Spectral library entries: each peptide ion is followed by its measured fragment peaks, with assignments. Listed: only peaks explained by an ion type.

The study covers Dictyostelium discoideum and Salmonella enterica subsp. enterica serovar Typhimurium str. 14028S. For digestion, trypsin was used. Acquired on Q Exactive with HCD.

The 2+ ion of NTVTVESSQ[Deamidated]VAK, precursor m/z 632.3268
129.102 / 22.3 [y1-H2O]
130.086 / 5.1 [y1-NH3]
147.112 / 20.1 [y1]
188.103 / 41.5 [a2]
198.087 / 38.0 [b2-H2O]
200.140 / 6.4 [y2-H2O]
201.122 / 19.4 [y2-NH3]
216.097 / 80.4 [b2]
218.148 / 9.7 [y2]
287.172 / 7.5 [a3]
297.155 / 34.8 [b3-H2O]
315.164 / 18.1 [b3]
317.218 / 7.6 [y3]
398.202 / 19.1 [b4-H2O]
533.285 / 6.7 [y5]
620.317 / 26.6 [y6]
714.327 / 6.3 [b7-NH3]
749.371 / 42.7 [y7]
848.428 / 29.8 [y8]
931.463 / 11.5 [y9-H2O]
949.481 / 100.0 [y9]
1048.545 / 26.3 [y10]
How sure: 0.95

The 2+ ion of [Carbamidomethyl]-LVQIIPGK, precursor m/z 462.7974
101.071 / 2.5 [Imm-Q]
129.102 / 11.2 [y1-H2O]
130.086 / 5.3 [y1-NH3]
143.117 / 96.7 [a1]
147.112 / 12.9 [y1]
155.081 / 2.8 [int PG]
186.123 / 2.5 [y2-H2O]
204.134 / 11.4 [y2]
214.154 / 4.0 [int QI-CO]
228.134 / 6.2 [int VQ]
242.150 / 8.3 [int QI]
242.185 / 65.4 [a2]
270.181 / 9.5 [b2]
283.175 / 5.1 [y3-H2O]
301.186 / 100.0 [y3]
341.217 / 8.2 [int VQI]
355.232 / 5.9 [int QII]
398.239 / 10.9 [b3]
414.269 / 10.4 [y4]
511.321 / 4.2 [b4]
527.352 / 4.0 [y5]
638.386 / 11.3 [y6-NH3]
655.411 / 13.9 [y6]
754.476 / 4.9 [y7]
How sure: 0.90

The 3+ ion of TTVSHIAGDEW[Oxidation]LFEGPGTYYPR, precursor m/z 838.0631
110.071 / 5.3 [Imm-H]
120.081 / 49.4 [Imm-F]
127.086 / 5.7 [int GP-CO]
136.075 / 5.9 [Imm-Y]
155.081 / 6.3 [int GP]
175.119 / 11.5 [y1]
203.102 / 8.0 [b2]
233.164 / 8.6 [int LF-CO]
249.122 / 8.6 [int FE-CO]
255.144 / 6.3 [y2-NH3]
261.159 / 4.7 [int LF]
272.171 / 28.5 [y2]
277.117 / 13.5 [int FE]
334.138 / 7.0 [int FEG]
418.207 / 11.4 [y3-NH3]
427.212 / 23.8 [y7++]
435.233 / 17.6 [y3]
437.250 / 7.2 [int VSHI]
446.718 / 6.8 [y8-H2O++]
455.722 / 6.3 [y8++]
508.249 / 5.8 [b5-H2O]
526.263 / 10.5 [b5]
598.293 / 23.2 [y4]
607.272 / 16.5 [b11++]
639.346 / 18.8 [b6]
663.815 / 6.1 [b12++]
699.341 / 11.6 [y5]
742.346 / 6.2 [y12-H2O++]
756.365 / 14.1 [y6]
853.417 / 54.3 [y7]
882.427 / 16.8 [b9]
892.423 / 5.0 [y8-H2O]
910.437 / 100.0 [y8]
1011.469 / 39.4 [b10]
1021.472 / 7.1 [y9-H2O]
1022.448 / 5.1 [y9-NH3]
1039.479 / 47.4 [y9]
1186.547 / 39.0 [y10]
1213.542 / 27.1 [b11]
1299.636 / 6.9 [y11]
1326.627 / 12.9 [b12]
How sure: 0.90

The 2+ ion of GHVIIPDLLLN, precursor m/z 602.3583
110.071 / 4.0 [Imm-H]
133.060 / 62.6 [y1]
195.087 / 20.2 [b2]
199.180 / 9.1 [int II-CO]
213.085 / 8.0 [int PD]
213.159 / 1.4 [int VI]
227.174 / 9.2 [int II]
228.133 / 1.6 [y2-H2O]
229.117 / 18.5 [y2-NH3]
237.133 / 1.4 [int HV]
246.144 / 42.7 [y2]
294.154 / 40.5 [b3]
326.169 / 13.1 [int IPD]
342.200 / 3.5 [y3-NH3]
366.704 / 5.7 [b7++]
379.242 / 4.2 [a4]
407.238 / 60.2 [b4]
423.246 / 8.9 [b8++]
439.254 / 8.0 [int IIPD]
463.298 / 1.9 [int HVII]
492.326 / 10.2 [a5]
520.321 / 80.7 [b5]
552.339 / 5.9 [int PDLLL]
684.385 / 1.6 [y6]
704.407 / 3.2 [a7]
732.399 / 60.5 [b7]
817.488 / 8.6 [a8]
827.466 / 3.6 [b8-H2O]
845.483 / 100.0 [b8]
958.567 / 37.3 [b9]
How sure: 0.99